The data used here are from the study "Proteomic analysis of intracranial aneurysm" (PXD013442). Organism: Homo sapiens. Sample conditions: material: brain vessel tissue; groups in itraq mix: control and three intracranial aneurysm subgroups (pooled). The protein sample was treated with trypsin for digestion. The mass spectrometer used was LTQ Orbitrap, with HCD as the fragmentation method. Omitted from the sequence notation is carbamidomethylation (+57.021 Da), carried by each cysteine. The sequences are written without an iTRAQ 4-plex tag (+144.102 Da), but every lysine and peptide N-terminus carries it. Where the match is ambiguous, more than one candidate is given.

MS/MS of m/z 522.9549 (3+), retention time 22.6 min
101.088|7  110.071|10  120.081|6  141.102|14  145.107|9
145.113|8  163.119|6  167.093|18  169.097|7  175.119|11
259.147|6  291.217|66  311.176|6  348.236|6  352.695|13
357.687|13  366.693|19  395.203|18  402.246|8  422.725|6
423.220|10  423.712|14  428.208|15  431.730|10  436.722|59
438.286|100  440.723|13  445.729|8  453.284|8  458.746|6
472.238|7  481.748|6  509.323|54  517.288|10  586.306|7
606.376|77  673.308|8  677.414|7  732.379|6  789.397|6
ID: RSESQGTAPAFK [high]
Chemical formula: C62[13C]6H111N19[15N]2O21 | Calculated mass: 1565.8405 Da | Intensity explained: 71% | Protein: Myosin light chain kinase, smooth muscle (MYLK, Q15746) | Protein positions: 1090-1101 | Neutral mass: 1565.843 Da | Residues the ladder does not order: R1-E3, S4-Q5
Peaks accounted for:
| m/z | ion |
|---|---|
| 438.29 | y2 |
| 606.38 | y4 |
| 291.22 | y1 |
| 436.72 | b7-H2O 2+ |
| 509.32 | y3 |
| 366.69 | b5 2+ |
| 395.20 | b6 2+ |
| 141.10 | int AP-CO |
| 357.69 | b5-H2O 2+ |
| 517.29 | b3 |
| 445.73 | b7 2+ |
| 472.24 | b8-H2O 2+ |
| 677.41 | y5 |
| 586.31 | b4-H2O |
| 169.10 | int AP |
| 789.40 | b6 |
| 732.38 | b5 |
| 120.08 | Imm-F |
| 259.15 | b3 2+ |